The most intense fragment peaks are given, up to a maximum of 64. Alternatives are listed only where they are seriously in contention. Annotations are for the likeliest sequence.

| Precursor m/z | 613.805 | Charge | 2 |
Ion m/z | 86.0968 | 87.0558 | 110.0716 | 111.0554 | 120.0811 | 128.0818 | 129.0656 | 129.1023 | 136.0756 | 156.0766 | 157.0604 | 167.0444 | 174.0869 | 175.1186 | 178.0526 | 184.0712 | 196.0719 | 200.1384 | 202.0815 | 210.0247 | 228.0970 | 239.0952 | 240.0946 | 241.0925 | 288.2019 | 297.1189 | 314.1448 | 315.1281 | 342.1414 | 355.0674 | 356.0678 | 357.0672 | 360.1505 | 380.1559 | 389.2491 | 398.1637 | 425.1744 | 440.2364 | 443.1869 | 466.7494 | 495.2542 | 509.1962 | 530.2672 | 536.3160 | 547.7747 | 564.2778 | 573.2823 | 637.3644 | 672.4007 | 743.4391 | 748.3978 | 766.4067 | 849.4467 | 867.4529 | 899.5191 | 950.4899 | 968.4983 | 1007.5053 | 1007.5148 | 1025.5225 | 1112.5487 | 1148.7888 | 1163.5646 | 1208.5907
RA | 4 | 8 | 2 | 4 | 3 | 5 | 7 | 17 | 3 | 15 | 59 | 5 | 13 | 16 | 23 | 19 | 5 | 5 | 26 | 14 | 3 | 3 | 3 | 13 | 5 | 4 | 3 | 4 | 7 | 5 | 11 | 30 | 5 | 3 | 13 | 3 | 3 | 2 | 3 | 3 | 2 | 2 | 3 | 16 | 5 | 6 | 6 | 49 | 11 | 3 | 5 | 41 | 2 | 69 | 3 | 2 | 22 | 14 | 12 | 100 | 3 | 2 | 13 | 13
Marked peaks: y9 1025.5225, y7 867.4529, y5 637.3644, y6 766.4067, b2 202.0815, y8 968.4983, b2-H2O 184.0712, y4 536.3160, y1 175.1186, y3 389.2491, a2 174.0869, b3-H2O 241.0925, y9-H2O 1007.5148, a1 87.0558, b4-H2O 342.1414, y6-H2O 748.3978, y10-H2O++ 547.7747, y2 288.2019, b4 360.1505, Imm-L/I 86.0968, b5-H2O 443.1869, y10 1112.5487, Imm-F 120.0811, y7-H2O 849.4467, y8-H2O 950.4899
Call: (cam)-GSGTTETFTIR (85%); else something unlisted (15%)
Modified residues: carbamidomethylation on the N-terminus | Formula: C51H83N15O20 | Monoisotopic mass: 1225.5939 Da | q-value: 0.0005 | From protein: Large ribosomal subunit protein bL19 (rplS, A5FHV5) | Taxon: Flavobacterium johnsoniae | Residues the ladder does not order: none

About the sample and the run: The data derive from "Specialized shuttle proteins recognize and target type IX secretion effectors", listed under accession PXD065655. The sample was prepared from Flavobacterium johnsoniae. Recorded for this sample: strain: CJ1827 (streptomycin-resistant derivative of ATCC 17061); material: cell lysate; medium: Casitone Yeast Extract (CYE); extract: anti-GFP co-immunoprecipitation after DSSO cross-linking. Proteolysis: trypsin. Measured on Q Exactive Plus. These are deconvoluted peaks, so an ion of higher charge, the precursor included, can appear at its 1+ m/z.